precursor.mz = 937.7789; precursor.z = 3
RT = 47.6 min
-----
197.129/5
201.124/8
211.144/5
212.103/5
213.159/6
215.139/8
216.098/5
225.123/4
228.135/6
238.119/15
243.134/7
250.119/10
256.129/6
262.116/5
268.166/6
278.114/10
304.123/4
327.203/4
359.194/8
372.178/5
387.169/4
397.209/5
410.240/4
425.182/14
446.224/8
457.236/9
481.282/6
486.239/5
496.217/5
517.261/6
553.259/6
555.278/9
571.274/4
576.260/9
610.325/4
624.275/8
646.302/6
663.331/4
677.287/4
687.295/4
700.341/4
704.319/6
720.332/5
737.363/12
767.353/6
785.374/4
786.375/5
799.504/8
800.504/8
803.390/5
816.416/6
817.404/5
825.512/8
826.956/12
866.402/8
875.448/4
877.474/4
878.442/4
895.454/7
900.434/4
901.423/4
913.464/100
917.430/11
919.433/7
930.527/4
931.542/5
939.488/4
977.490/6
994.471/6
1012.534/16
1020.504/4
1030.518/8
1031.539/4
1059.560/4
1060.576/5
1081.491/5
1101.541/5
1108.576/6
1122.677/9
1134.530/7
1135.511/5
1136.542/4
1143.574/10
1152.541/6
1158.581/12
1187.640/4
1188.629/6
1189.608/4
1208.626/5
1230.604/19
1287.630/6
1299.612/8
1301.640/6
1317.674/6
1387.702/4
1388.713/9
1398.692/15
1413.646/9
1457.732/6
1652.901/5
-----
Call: NYFAQIEQSAFNPASMVPGIEASPDK - medium, 75% / NYFAQIEQSAFNPAAM(+15.99)VPGIEASPDK - very low, 25%
Observed mass: 2810.315 Da
Peak identities (best match):
- 359.19: y3
- 446.22: y4
- 517.26: y5
- 646.30: y6
- 816.42: y8
- 913.46: y9
- 457.24: y9++
- 1012.53: y10
- 1143.57: y11
- 1230.60: y12
- 1301.64: y13
- 1398.69: y14
- 1158.58: y22++
- 278.11: b2
- 425.18: b3
- 496.22: b4
- 624.28: b5
- 737.36: b6
- 866.40: b7
- 994.47: b8
- 1081.49: b9
- 1152.54: b10
- 1299.61: b11
- 1413.65: b12
- 895.45: y9-H2O
- 900.43: y18-H2O++
- 720.33: b6-NH3
- 1134.53: b10-H2O
- 1135.51: b10-NH3
- 250.12: a2
- 197.13: int VP
- 212.10: int NP
- 215.14: int IE-CO
- 216.10: int QS
- 225.12: int IE-H2O
- 238.12: int PAS-H2O
- 243.13: int IE
- 256.13: int PAS
- 268.17: int PGI
- 387.17: int PASM
- 397.21: int PGIE
- 486.24: int PASMV
- 555.28: int PGIEAS

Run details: The sample was prepared from Pocillopora acuta. Conditions of this sample: material: whole larvae (pool of 10); time: stage 4 settler. Protein cleavage by trypsin. For these measurements the instrument was Q Exactive HF and fragmentation was done by HCD.